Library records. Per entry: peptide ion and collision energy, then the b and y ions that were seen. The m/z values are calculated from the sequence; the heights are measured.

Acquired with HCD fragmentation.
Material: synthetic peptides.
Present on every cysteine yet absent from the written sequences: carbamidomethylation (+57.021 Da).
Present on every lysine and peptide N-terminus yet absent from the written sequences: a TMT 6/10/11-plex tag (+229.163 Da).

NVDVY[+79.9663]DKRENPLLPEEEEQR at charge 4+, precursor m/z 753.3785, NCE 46
558.308 1.000 b3; 303.178 0.820 y2; 916.401 0.790 y7; 175.119 0.750 y1; 344.213 0.640 b1
443.282 0.290 b2; 690.305 0.290 y5; 432.220 0.250 y3; 561.263 0.250 y4; 657.377 0.250 b4
819.348 0.180 y6; 1029.485 0.180 y8; 591.298 0.170 b10 3+; 1239.622 0.150 y10; 1015.434 0.140 b6
686.849 0.070 b7 2+; 900.407 0.070 b5; 623.648 0.060 b11 3+; 666.027 0.060 y14 3+; 661.343 0.050 b12 3+
1142.569 0.050 y9; 699.038 0.040 b13 3+; 1354.665 0.040 b18 2+; 458.704 0.030 y7 2+; 553.283 0.030 b9 3+

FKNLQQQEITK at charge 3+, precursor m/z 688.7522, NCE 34
477.323 1.000 y2; 545.345 0.680 b5 2+; 376.276 0.650 y1; 424.773 0.630 b3 2+; 590.407 0.540 y3
609.374 0.490 b6 2+; 481.315 0.430 b4 2+; 719.450 0.400 y4; 673.403 0.350 b7 2+; 848.539 0.350 b3
737.925 0.340 b8 2+; 847.509 0.270 y5; 377.239 0.200 b1; 1089.682 0.200 b5; 975.567 0.150 y6
367.752 0.140 b2 2+; 961.624 0.130 b4; 734.497 0.110 b2; 1217.741 0.090 b6; 1103.626 0.070 y7
794.467 0.060 b9 2+; 844.509 0.060 y10 2+; 1474.842 0.060 b8; 844.990 0.050 b10 2+; 1216.710 0.040 y8
1330.753 0.040 y9; 1345.799 0.030 b7; 1587.926 0.010 b9

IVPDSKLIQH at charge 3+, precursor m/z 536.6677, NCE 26
726.963 1.000 b9 2+; 156.077 0.830 y1; 662.934 0.760 b8 2+; 606.392 0.350 b7 2+; 549.850 0.240 b6 2+
477.800 0.210 y6 2+; 284.135 0.130 y2; 654.402 0.130 b4; 442.323 0.050 b2; 397.219 0.040 y3
510.303 0.030 y4; 343.254 0.020 b1; 583.840 0.020 y8 2+; 633.374 0.010 y9 2+

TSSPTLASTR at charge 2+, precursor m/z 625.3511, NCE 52
505.282 1.000 b3; 175.119 0.950 y1; 703.382 0.490 b5; 418.250 0.440 b2; 331.218 0.420 b1
276.167 0.150 y2; 434.236 0.140 y4; 363.199 0.130 y3; 745.420 0.100 y7; 547.320 0.090 y5
816.466 0.070 b6; 919.484 0.040 y9; 832.452 0.030 y8; 602.335 0.020 b4; 648.367 0.020 y6
887.504 0.020 b7